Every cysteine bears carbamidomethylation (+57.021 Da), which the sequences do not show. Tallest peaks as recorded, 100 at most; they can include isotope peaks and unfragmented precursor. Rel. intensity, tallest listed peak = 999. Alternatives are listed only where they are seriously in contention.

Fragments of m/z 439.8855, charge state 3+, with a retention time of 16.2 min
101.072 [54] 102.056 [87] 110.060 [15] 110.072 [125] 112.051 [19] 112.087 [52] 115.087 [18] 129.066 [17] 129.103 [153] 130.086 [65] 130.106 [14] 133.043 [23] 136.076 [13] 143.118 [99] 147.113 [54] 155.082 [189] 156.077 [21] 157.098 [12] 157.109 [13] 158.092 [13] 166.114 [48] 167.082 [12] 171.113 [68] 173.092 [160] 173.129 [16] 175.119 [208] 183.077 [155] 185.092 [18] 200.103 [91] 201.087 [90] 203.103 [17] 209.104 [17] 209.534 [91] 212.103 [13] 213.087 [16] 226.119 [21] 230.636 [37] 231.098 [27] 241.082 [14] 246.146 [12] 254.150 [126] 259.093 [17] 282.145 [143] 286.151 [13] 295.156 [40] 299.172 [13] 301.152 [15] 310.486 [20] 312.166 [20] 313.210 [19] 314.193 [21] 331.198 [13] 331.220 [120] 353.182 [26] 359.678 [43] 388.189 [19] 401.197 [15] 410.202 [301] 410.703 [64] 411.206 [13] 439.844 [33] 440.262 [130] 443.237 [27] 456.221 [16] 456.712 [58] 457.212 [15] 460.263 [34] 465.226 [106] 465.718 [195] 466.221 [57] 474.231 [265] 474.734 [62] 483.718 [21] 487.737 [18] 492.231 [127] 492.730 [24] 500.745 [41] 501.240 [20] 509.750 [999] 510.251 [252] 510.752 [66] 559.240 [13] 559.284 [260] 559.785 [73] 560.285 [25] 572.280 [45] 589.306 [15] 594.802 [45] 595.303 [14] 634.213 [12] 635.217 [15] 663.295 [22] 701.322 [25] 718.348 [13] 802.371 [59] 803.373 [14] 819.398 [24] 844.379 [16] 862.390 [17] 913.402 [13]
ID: EAVAQTEEERR (prob. 99%)
Molecular formula: C52H88N18O22 | Calculated monoisotopic mass: 1316.6321 Da | Intensity explained: 74% | Cleavages seen: 10 of 10 | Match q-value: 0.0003 | Order taken from the database: none
Fragment matches:
y1 175.119
y2 331.220
y2++ 166.114
y3 460.263
y3++ 230.636
y4 589.306
y4++ 295.156
y5 718.348
y5++ 359.678
y6 819.398
y6++ 410.202
y7++ 474.231
y8++ 509.750
y9++ 559.284
y10++ 594.802
b2 201.087
y1-H2O 157.109
y1-NH3 158.092
y2-H2O 313.210
y2-NH3 314.193
y3-NH3 443.237
y4-NH3 572.280
y4-H2O++ 286.151
y5-NH3 701.322
y6-NH3 802.371
y6-H2O++ 401.197
y7-H2O++ 465.226
y7-NH3++ 465.718
y8-H2O++ 500.745
y8-NH3++ 501.240
b2-H2O 183.077
b3-H2O 282.145
b4-H2O 353.182
a1 102.056
a2 173.092
internal AV-CO 143.118
internal AV 171.113
internal AQ 200.103
internal TE-CO 203.103
internal TE-H2O 213.087
internal TE 231.098
internal EE-H2O 241.082
internal EE 259.093
internal VAQ 299.172
internal AQT 301.152
imm Q 101.072
imm R-NH3 112.087
y6++ M+1 410.703
y6++ M+2 411.206
y7-NH3++ M+1 466.221
y7++ M+1 474.734
y8++ M+1 510.251
y8++ M+2 510.752
y9++ M+1 559.785
y9++ M+2 560.285
y10++ M+1 595.303
y6-NH3 M+1 803.373

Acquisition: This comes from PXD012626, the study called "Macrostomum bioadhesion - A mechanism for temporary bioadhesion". The sample originates from Macrostomum lignano. The sample: strain: DV1; material: tail tissue; extract: deglycosylated. Cleavage enzyme: trypsin. Instrument: Q Exactive (fragmentation by HCD).